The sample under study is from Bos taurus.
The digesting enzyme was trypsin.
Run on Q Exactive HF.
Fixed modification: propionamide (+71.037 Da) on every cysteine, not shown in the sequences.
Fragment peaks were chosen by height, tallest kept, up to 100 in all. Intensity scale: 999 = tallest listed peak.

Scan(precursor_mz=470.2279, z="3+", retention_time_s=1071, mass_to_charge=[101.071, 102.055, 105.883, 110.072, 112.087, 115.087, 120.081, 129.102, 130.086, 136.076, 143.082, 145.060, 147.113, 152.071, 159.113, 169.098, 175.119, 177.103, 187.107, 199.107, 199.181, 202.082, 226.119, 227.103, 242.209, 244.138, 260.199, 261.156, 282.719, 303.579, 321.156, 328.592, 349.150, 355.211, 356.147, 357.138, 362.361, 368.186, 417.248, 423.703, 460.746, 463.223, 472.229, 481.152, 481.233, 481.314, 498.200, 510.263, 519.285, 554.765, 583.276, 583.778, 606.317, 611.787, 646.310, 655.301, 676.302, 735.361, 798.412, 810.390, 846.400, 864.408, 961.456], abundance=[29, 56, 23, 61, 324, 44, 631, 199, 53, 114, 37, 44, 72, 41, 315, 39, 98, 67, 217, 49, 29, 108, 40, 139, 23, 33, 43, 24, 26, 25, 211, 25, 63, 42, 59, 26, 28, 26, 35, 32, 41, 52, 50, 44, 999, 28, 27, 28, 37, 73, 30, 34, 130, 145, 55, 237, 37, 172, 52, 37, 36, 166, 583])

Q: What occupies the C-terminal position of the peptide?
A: Residue: arginine (R).

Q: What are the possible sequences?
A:
- VSGGFPEESSKER [99%]

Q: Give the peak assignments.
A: 102.055 is immonium E; 112.087 is immonium R-NH3; 120.081 is immonium F; 145.060 is internal-SG; 159.113 is a2; 169.098 is b2-H2O; 175.119 is y1; 187.107 is b2; 199.107 is internal-PE-CO; 202.082 is internal-SGG; 226.119 is b3-H2O; 227.103 is internal-PE; 349.150 is internal-SGGF; 356.147 is internal-PEE; 368.186 is y6++; 423.703 is y7-H2O++; 472.229 is y8-H2O++; 481.233 is y8++; 519.285 is y4; 554.765 is y9++; 583.276 is y10++; 583.778 is y10++ 13C; 606.317 is y5; 611.787 is y11++; 655.301 is y12++; 735.361 is y6; 846.400 is y7-H2O; 864.408 is y7; 961.456 is y8